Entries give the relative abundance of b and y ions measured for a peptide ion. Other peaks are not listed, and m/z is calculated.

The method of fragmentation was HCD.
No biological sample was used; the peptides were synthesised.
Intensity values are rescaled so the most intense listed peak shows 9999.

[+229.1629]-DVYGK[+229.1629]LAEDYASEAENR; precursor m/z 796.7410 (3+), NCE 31
1205.729,"1428" (b7)
1107.552,"1428" (b16^2)
1050.531,"4284" (b15^2)
1022.513,"1428" (y16^2)
986.009,"1428" (b14^2)
972.979,"1428" (y15^2)
950.491,"2856" (b13^2)
939.417,"4284" (y8)
842.453,"2856" (b11^2)
806.935,"1428" (b10^2)
725.403,"9999" (b9^2)
667.890,"5712" (b8^2)
603.368,"2856" (b7^2)
567.850,"1428" (b6^2)
489.242,"2856" (y4)
345.197,"1428" (b1)
289.162,"4284" (y2)
175.119,"1428" (y1)

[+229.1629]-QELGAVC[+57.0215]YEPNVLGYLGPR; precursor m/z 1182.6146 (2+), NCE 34
1877.958,"500" (y17)
1764.874,"1200" (y16)
1707.852,"500" (y15)
1702.867,"200" (b13)
1636.815,"1100" (y14)
1589.783,"300" (b12)
1537.747,"2099" (y13)
1490.715,"300" (b11)
1377.716,"1300" (y12)
1279.619,"3899" (b9)
1214.653,"1500" (y11)
1150.576,"1500" (b8)
1085.610,"7499" (y10)
987.513,"2199" (b7)
874.515,"500" (y8)
827.482,"5400" (b6)
775.446,"1400" (y7)
728.414,"6699" (b5)
662.362,"2099" (y6)
657.377,"4399" (b4)
605.341,"500" (y5)
600.355,"5400" (b3)
487.271,"9999" (b2)
442.277,"800" (y4)
358.229,"5400" (b1)
329.193,"1600" (y3)
272.172,"700" (y2)
175.119,"500" (y1)

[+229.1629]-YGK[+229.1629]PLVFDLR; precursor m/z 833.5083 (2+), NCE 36
1491.898,"400" (b9)
1378.813,"3200" (b8)
1273.783,"500" (y9)
1263.786,"200" (b7)
1116.718,"500" (b6)
1017.650,"500" (b5)
859.504,"1000" (y7)
807.513,"1999" (b3)
746.452,"300" (b9^2)
689.910,"1500" (b8^2)
649.367,"100" (y5)
637.395,"400" (y9^2)
632.397,"100" (b7^2)
608.884,"100" (y8^2)
558.863,"600" (b6^2)
509.328,"300" (b5^2)
450.255,"100" (b2)
403.230,"200" (y3)
393.234,"500" (b1)
288.203,"9999" (y2)
175.119,"1600" (y1)

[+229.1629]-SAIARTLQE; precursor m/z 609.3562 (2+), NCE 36
942.593,"1299" (b7)
901.510,"6103" (y8)
830.473,"3247" (y7)
728.462,"390" (b5)
717.389,"2597" (y6)
646.352,"1039" (y5)
572.361,"5454" (b4)
535.830,"9999" (b8^2)
501.323,"8442" (b3)
471.800,"2986" (b7^2)
415.258,"1948" (b6^2)
389.203,"390" (y3)
388.239,"4155" (b2)
364.734,"3896" (b5^2)
317.202,"3635" (b1)
276.119,"2208" (y2)
148.060,"649" (y1)

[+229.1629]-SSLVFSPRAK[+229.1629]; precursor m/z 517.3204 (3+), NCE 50
1033.636,"164" (y7)
947.540,"82" (b7)
934.567,"410" (y6)
850.487,"246" (b6)
787.499,"246" (y5)
763.455,"738" (b5)
700.467,"246" (y4)
616.387,"4589" (b4)
552.324,"82" (b8^2)
517.318,"9999" (b3)
467.787,"82" (y6^2)
447.313,"3361" (y2)
404.234,"8197" (b2)
394.253,"82" (y5^2)
376.276,"1968" (y1)
350.737,"410" (y4^2)
317.202,"2295" (b1)

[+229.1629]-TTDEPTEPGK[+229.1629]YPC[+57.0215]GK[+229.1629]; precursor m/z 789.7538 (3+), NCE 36
1691.919,"200" (y11)
1677.874,"100" (b11)
1514.810,"300" (b10)
1493.819,"100" (y9)
1364.776,"1899" (y8)
1267.723,"400" (y7)
1157.552,"300" (b9)
1100.531,"100" (b8)
1019.022,"1000" (y14^2)
1003.478,"4299" (b7)
996.493,"200" (b14^2)
968.498,"900" (y13^2)
967.982,"300" (b13^2)
910.984,"2300" (y12^2)
874.436,"1000" (b6)
853.444,"3300" (y5)
846.463,"4199" (y11^2)
839.440,"3100" (b11^2)
797.937,"400" (y10^2)
773.388,"400" (b5)
757.909,"4199" (b10^2)
747.413,"800" (y9^2)
690.381,"9701" (y4)
682.892,"9999" (y8^2)
676.335,"5097" (b4)
634.365,"300" (y7^2)
605.855,"800" (y6^2)
593.328,"1000" (y3)
547.292,"7997" (b3)
433.297,"1400" (y2)
432.266,"900" (b2)
427.226,"200" (y5^2)
376.276,"700" (y1)
345.694,"500" (y4^2)
331.218,"1700" (b1)

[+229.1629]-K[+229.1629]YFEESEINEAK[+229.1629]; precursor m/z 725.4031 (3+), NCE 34
1598.847,"400" (b9)
1424.711,"700" (y10)
1371.720,"1999" (b7)
1277.642,"700" (y9)
1242.677,"1200" (b6)
1155.645,"1999" (b5)
1148.600,"900" (y8)
1026.602,"2199" (b4)
1019.557,"1500" (y7)
932.525,"600" (y6)
899.967,"500" (b11^2)
897.560,"1300" (b3)
864.448,"600" (b10^2)
803.482,"3200" (y5)
799.927,"1800" (b9^2)
750.491,"1300" (b2)
742.906,"1899" (b8^2)
690.398,"8700" (y4)
686.363,"9999" (b7^2)
621.842,"6601" (b6^2)
587.428,"3200" (b1)
578.326,"8197" (b5^2)
576.355,"4499" (y3)
513.805,"7001" (b4^2)
449.284,"2300" (b3^2)
447.313,"9101" (y2)
376.276,"8998" (y1)
375.749,"2500" (b2^2)
294.218,"2300" (b1^2)

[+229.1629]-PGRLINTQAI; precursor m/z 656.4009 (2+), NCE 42
1109.663,"851" (b8)
985.579,"425" (y9)
981.604,"1170" (b7)
928.557,"425" (y8)
880.557,"1489" (b6)
766.514,"1064" (b5)
653.430,"638" (b4)
590.854,"2127" (b9^2)
555.335,"9999" (b8^2)
540.346,"1277" (b3)
491.306,"3403" (b7^2)
440.782,"3618" (b6^2)
384.244,"958" (b2)
383.760,"1383" (b5^2)
331.198,"319" (y3)
327.223,"1277" (b1)
203.139,"2340" (y2)
132.102,"4575" (y1)

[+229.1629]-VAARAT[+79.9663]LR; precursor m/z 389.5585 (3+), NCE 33
471.313,"3401" (b3)
440.236,"400" (b6^2)
419.718,"300" (y7^2)
400.276,"7099" (b2)
349.729,"1400" (b5^2)
329.239,"3401" (b1)
314.211,"7299" (b4^2)
288.203,"8197" (y2)
175.119,"9999" (y1)

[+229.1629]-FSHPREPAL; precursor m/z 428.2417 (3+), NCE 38
682.388,"5200" (y6)
601.330,"3000" (b3)
585.336,"600" (y5)
576.312,"1300" (b8^2)
540.793,"2700" (b7^2)
492.267,"3401" (b6^2)
464.271,"9999" (b2)
427.745,"3200" (b5^2)
377.239,"4899" (b1)
301.168,"1300" (b3^2)
300.192,"600" (y3)
203.139,"500" (y2)
132.102,"3300" (y1)

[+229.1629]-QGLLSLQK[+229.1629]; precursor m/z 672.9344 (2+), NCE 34
987.640,"9999" (y7)
969.593,"3388" (b7)
930.619,"2033" (y6)
841.534,"3220" (b6)
817.534,"6269" (y5)
728.450,"4746" (b5)
704.450,"9662" (y4)
641.418,"7118" (b4)
617.418,"3559" (y3)
528.334,"8476" (b3)
504.334,"5761" (y2)
415.250,"4067" (b2)
376.276,"6777" (y1)
358.229,"8476" (b1)

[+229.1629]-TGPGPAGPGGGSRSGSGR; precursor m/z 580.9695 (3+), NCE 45
1031.498,"400" (y12)
974.476,"400" (y11)
767.425,"1700" (b7)
710.403,"1400" (b6)
706.359,"1400" (y7)
705.845,"1600" (y17^2)
677.335,"1200" (y16^2)
639.366,"300" (b5)
628.808,"800" (y15^2)
619.327,"200" (y6)
600.297,"1400" (y14^2)
551.771,"400" (y13^2)
542.314,"9999" (b4)
516.253,"1200" (y12^2)
487.742,"800" (y11^2)
485.292,"200" (b3)
463.226,"1899" (y5)
410.705,"200" (y9^2)
388.239,"3200" (b2)
376.194,"900" (y4)
331.218,"2400" (b1)
319.172,"300" (y3)
232.140,"400" (y2)
175.119,"3798" (y1)